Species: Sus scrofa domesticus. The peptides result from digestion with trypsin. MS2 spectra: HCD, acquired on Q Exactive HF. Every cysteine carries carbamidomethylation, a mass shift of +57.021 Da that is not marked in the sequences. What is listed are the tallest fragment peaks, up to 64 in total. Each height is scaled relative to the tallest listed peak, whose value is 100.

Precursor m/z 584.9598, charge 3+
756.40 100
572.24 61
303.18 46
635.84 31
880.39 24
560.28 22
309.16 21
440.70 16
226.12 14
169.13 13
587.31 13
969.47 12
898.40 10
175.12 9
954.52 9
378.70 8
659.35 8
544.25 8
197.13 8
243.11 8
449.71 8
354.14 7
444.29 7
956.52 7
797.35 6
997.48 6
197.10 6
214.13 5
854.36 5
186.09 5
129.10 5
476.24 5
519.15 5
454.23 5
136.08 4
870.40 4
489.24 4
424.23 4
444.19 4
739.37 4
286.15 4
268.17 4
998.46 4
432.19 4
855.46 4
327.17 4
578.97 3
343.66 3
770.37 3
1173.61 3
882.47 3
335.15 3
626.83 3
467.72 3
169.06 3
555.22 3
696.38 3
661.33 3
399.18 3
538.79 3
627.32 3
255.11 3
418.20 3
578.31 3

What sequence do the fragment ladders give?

The precursor has m/z 584.9598 and charge 3+, which gives a neutral mass of 1751.858 Da.

Reading the y ions from the C-terminus, with water plus a proton (19.018) as the start:
y1 175.12: +156.10 = R
y2 303.18: +128.06 = Q
y3 418.20: +115.02 = D
y4 489.24: +71.04 = A
y5 560.28: +71.04 = A
y6 659.35: +99.07 = V
y7 756.40: +97.05 = P
y8 855.46: +99.06 = V
y9 956.52: +101.06 = T
What is left from the last y ion to MH+: 796.34 = a gap, left open

For the b series, read from the N-terminus and start from a proton (1.007):
b(n) 444.19: +443.18 = a gap, left open
b(n) 572.24: +128.05 = Q
b(n) 797.35: +225.11 = perhaps P + Q (order unknown)
b(n) 898.40: +101.05 = T
b(n) 997.48: +99.08 = V

Result: (443.18 Da)Q(225.11 Da)TVPVAADQR, incomplete where a mass is shown.

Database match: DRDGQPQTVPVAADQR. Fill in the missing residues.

Gap 443.18 -> DRDG (443.176)
Gap 225.11 -> PQ (225.111)
Its calculated mass is 1751.855 Da, and the precursor gives 1751.858.

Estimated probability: 0.99
Assigned peaks:
- 175.12: y1
- 303.18: y2
- 418.20: y3
- 489.24: y4
- 560.28: y5
- 659.35: y6
- 756.40: y7
- 378.70: y7(2+)
- 855.46: y8
- 956.52: y9
- 444.19: b4
- 572.24: b5
- 335.15: b6(2+)
- 797.35: b7
- 399.18: b7(2+)
- 898.40: b8
- 449.71: b8(2+)
- 997.48: b9
- 286.15: y2-17
- 739.37: y7-17
- 255.11: b2-17
- 555.22: b5-17
- 880.39: b8-18
- 440.70: b8-18(2+)
- 544.25: a5
- 870.40: a8
- 969.47: a9
- 169.13: internal VP-28
- 186.09: internal GQ
- 197.13: internal VP
- 226.12: internal QP
- 268.17: internal PVA
- 309.16: internal PQT-18
- 327.17: internal PQT
- 454.23: internal PVAAD